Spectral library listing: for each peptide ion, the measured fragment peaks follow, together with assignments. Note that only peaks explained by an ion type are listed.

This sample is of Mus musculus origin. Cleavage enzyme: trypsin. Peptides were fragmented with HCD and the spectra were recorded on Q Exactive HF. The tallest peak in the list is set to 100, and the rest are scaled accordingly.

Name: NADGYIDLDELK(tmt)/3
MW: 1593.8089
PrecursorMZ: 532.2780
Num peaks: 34
102.055 11 immonium E
136.076 34 immonium Y
158.092 14 a2
169.061 5 b2-NH3
186.087 15 b2
193.097 6 internal GY-CO
201.123 18 internal ID-CO
217.082 6 internal DE-CO
221.092 4 internal GY
229.118 14 internal ID
230.170 18 whole tag
244.093 2 internal ADG
245.077 9 internal DE
283.104 3 b3-H2O
284.088 3 b3-NH3
301.114 4 b3
336.119 10 internal DGY
341.109 4 b4-NH3
344.145 3 internal DLD
358.135 8 b4
359.249 3 y1-NH3
376.276 100 y1
392.181 3 internal YID
407.156 2 internal ADGY
449.203 2 internal DGYI
489.360 47 y2
493.204 7 a5
504.172 3 b5-NH3
521.199 9 b5
600.392 8 y3-H2O
618.402 17 y3
733.430 16 y4
846.513 2 y5
961.541 2 y6
Estimated confidence: 99%